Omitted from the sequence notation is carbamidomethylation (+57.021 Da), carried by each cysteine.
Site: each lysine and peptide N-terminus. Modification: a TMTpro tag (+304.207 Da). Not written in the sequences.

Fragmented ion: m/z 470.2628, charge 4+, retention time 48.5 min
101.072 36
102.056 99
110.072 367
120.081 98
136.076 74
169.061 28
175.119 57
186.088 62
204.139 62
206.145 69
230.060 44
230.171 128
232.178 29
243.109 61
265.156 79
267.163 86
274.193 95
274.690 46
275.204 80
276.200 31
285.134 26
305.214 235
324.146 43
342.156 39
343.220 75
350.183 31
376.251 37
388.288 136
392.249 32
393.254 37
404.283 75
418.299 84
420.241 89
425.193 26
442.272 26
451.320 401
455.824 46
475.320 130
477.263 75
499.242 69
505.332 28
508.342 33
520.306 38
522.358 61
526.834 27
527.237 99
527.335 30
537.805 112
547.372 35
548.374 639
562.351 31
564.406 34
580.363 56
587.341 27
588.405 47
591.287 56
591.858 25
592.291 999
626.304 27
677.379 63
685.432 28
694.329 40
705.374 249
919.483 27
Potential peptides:
- DGDIVGQGFHPK (prob. 0.99)
Elemental formula: C72[13C]14H134N18[15N]4O24 | Matched intensity: 61% | Bonds covered: 8 of 11 | Order not fixed by the main ion series: G6-F9
Labelled peaks: 451.320 -> y1, 548.374 -> y2, 274.690 -> y2++, 685.432 -> y3, 343.220 -> y3++, 537.805 -> y7++, 587.341 -> y8++, 420.241 -> b1, 477.263 -> b2, 592.291 -> b3, 705.374 -> b4, 392.249 -> a1, 677.379 -> a4, 186.088 -> GQ internal, 243.109 -> GQG internal, 285.134 -> FH internal, 342.156 -> GFH internal, 101.072 -> Imm-Q, 110.072 -> Imm-H, 120.081 -> Imm-F, 305.214 -> cleaved tag

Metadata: Species: Arabidopsis thaliana. The proteins were cleaved with trypsin. MS/MS on Q Exactive HF, fragmentation by HCD.